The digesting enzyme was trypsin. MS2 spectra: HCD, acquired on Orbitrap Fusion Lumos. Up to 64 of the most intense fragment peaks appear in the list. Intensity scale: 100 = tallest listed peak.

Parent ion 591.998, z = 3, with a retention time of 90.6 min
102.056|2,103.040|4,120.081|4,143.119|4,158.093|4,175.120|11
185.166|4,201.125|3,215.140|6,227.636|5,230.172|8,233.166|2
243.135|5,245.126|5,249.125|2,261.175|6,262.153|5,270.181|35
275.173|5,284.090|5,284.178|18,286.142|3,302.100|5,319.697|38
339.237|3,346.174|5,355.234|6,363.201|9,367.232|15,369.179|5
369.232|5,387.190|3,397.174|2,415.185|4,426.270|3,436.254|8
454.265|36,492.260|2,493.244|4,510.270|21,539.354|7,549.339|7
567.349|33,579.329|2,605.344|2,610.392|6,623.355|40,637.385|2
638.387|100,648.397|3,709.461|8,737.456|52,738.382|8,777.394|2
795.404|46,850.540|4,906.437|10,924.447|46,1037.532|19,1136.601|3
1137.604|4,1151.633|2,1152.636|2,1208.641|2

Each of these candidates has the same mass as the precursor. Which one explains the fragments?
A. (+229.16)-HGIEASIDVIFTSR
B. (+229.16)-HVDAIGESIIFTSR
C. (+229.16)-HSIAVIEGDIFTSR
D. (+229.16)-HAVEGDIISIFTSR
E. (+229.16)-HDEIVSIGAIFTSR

Answer: C
Matched b and y ions per candidate: 7 for A, 7 for B, 21 for C, 7 for D and 7 for E.

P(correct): 99%
Peak assignments:
175.120 y1
262.153 y2
363.201 y3
510.270 y4
623.355 y5
738.382 y6
795.404 y7
924.447 y8
1037.532 y9
1136.601 y10
367.232 b1
454.265 b2
227.636 b2 2+
567.349 b3
284.178 b3 2+
638.387 b4
319.697 b4 2+
737.456 b5
369.232 b5 2+
850.540 b6
1151.633 b9
158.093 y1-NH3
245.126 y2-NH3
346.174 y3-NH3
492.260 y4-H2O
493.244 y4-NH3
605.344 y5-H2O
777.394 y7-H2O
906.437 y8-H2O
436.254 b2-H2O
549.339 b3-H2O
275.173 b3-H2O 2+
339.237 a1
426.270 a2
539.354 a3
610.392 a4
709.461 a5
201.125 SI internal
215.140 IE-CO internal
243.135 IE internal
249.125 FT internal
284.090 EGD-H2O internal
286.142 GDI internal
302.100 EGD internal
415.185 IEGD internal
102.056 imm. E
120.081 imm. F
230.172 intact tag
1137.604 y10 13C
1152.636 b9 13C